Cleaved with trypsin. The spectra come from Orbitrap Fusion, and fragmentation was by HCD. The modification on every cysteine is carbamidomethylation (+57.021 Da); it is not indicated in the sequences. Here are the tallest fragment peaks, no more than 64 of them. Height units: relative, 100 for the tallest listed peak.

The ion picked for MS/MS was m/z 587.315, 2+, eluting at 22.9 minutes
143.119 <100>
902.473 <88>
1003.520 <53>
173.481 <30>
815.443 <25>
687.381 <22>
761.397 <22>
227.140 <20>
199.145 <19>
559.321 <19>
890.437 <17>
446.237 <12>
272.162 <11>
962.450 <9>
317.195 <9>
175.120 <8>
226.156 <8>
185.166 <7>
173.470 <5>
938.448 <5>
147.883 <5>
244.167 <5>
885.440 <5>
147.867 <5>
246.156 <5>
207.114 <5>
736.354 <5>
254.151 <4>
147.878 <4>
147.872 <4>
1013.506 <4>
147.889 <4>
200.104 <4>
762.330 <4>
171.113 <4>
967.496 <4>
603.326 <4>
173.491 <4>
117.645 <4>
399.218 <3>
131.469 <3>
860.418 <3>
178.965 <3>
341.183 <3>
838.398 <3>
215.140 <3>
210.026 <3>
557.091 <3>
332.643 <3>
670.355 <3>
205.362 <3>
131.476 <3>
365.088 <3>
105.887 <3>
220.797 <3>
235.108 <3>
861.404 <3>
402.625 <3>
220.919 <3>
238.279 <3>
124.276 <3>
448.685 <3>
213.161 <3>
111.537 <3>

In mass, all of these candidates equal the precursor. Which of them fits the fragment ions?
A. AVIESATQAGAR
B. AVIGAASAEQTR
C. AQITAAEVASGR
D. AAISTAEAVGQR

A = AVIESATQAGAR. Matching the b and y ions to the spectrum gives 7 for A, 4 for B, 2 for C and 1 for D.

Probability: 99%
Peak identities: 175.120: y1, 246.156: y2, 603.326: y6, 761.397: y8, 890.437: y9, 1003.520: y10, 171.113: b2, 143.119: a2, 200.104: int. AGA